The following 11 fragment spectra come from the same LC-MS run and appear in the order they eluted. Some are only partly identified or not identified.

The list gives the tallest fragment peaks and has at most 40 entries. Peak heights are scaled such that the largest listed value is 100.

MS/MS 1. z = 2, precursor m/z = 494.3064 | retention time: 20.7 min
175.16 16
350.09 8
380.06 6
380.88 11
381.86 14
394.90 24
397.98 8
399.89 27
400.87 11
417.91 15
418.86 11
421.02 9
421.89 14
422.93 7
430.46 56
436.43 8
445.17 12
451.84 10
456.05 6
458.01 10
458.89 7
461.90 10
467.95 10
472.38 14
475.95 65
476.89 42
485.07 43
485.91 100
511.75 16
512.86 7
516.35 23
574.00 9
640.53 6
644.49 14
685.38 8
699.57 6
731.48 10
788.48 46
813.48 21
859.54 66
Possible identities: no peptide assigned

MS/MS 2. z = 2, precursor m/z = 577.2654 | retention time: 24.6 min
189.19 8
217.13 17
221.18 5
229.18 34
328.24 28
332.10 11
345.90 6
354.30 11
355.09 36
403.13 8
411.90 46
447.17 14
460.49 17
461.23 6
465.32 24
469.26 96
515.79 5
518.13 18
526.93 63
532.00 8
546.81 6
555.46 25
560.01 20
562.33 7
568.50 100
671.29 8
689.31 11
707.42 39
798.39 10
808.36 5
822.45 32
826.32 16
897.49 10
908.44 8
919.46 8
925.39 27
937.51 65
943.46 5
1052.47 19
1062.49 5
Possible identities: none found

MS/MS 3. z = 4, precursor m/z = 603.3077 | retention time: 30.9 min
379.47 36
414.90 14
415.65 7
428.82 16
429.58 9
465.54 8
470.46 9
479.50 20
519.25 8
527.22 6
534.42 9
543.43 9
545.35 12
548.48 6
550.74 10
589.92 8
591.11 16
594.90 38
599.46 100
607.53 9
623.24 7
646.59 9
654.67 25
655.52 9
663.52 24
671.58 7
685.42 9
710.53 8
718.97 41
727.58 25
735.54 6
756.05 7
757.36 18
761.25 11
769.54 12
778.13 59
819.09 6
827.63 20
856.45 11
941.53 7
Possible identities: no confident match

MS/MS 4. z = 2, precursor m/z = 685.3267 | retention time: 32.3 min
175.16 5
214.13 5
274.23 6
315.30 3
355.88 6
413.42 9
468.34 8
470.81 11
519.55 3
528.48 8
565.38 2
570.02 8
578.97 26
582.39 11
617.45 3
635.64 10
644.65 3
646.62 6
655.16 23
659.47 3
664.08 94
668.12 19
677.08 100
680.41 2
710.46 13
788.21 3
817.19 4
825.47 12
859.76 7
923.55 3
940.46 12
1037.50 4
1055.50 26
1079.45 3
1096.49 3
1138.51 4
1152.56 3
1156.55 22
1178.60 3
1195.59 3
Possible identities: no reliable match

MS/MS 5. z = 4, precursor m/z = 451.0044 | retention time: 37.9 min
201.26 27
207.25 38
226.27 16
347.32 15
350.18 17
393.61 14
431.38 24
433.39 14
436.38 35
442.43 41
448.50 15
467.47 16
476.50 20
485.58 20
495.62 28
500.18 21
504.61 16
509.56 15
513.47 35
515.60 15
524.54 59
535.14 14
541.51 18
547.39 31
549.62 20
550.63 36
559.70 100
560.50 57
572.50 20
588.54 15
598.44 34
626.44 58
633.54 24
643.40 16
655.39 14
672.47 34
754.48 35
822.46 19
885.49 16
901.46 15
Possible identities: no peptide assigned

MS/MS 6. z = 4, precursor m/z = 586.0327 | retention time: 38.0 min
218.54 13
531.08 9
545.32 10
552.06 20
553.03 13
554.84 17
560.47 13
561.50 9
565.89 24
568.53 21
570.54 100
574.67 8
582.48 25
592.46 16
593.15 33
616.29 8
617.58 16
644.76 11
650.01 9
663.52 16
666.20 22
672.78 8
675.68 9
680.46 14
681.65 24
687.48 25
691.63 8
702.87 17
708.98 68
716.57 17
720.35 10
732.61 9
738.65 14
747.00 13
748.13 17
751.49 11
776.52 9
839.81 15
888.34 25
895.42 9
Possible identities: unidentified

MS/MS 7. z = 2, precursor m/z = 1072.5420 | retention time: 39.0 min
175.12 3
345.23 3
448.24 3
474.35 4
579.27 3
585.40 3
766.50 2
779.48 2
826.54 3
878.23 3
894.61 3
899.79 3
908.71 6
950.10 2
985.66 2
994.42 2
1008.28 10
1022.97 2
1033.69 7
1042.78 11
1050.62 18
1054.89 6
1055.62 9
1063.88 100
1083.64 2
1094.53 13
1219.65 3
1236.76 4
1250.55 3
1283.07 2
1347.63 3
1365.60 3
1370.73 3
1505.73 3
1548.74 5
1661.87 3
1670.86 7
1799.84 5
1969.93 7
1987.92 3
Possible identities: unassigned

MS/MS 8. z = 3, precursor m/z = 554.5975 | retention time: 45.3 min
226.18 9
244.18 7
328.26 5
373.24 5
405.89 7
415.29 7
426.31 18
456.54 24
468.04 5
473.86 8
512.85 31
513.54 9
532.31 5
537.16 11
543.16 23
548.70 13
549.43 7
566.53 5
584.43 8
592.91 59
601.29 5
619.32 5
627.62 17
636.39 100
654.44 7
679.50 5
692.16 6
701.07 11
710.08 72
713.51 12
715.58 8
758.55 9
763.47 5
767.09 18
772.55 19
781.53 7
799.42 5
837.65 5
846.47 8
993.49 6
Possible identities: {"ENFSC(+57.02)LTRLDHNR": "99%"}
Calculated monoisotopic mass: 1660.7740 Da | Matched intensity: 68% | Source protein: Malate dehydrogenase (MDH1, A0A6J0UFW8) | Position in protein: 150-162
Labelled peaks: 226.18 (b2-18); 244.18 (b2); 373.24 (b3-18); 405.89 (y6^2); 426.31 (y3); 456.54 (y7^2); 473.86 (y11^3); 512.85 (y8^2); 548.70 (prec-18^3); 592.91 (y9^2); 627.62 (y10-18^2); 636.39 (y10^2); 654.44 (y5); 701.07 (y11-18^2); 710.08 (y11^2); 767.09 (y12^2)

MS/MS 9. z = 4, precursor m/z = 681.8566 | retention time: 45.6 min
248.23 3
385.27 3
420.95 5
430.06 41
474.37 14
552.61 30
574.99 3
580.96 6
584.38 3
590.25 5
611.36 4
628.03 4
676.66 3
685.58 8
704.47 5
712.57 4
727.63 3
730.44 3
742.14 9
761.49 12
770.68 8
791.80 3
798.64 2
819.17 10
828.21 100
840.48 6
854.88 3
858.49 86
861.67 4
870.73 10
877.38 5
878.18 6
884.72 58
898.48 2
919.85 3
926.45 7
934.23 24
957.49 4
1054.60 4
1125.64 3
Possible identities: not identified

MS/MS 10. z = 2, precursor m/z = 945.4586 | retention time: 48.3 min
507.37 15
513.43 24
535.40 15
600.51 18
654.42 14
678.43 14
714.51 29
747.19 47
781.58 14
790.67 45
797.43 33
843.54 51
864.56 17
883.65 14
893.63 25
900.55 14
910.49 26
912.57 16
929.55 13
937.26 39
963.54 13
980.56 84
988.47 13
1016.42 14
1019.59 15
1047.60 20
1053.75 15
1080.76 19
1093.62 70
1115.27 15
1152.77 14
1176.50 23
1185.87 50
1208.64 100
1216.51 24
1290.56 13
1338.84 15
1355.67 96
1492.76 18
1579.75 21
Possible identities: no peptide assigned

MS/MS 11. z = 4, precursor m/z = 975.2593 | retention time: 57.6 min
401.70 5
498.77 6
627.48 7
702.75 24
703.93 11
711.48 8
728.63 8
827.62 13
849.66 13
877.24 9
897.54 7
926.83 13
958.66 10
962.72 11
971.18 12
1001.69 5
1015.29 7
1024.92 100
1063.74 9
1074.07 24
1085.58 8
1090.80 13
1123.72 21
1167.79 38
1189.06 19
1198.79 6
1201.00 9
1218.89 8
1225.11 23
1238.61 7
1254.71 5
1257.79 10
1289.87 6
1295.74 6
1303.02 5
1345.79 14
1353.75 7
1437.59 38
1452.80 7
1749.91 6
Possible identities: unidentified

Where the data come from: Source species: Pogona vitticeps. Proteins were proteolysed with trypsin. The instrument in this experiment was Orbitrap Fusion Lumos. MS2 resolution: low (0.5 m/z tolerance).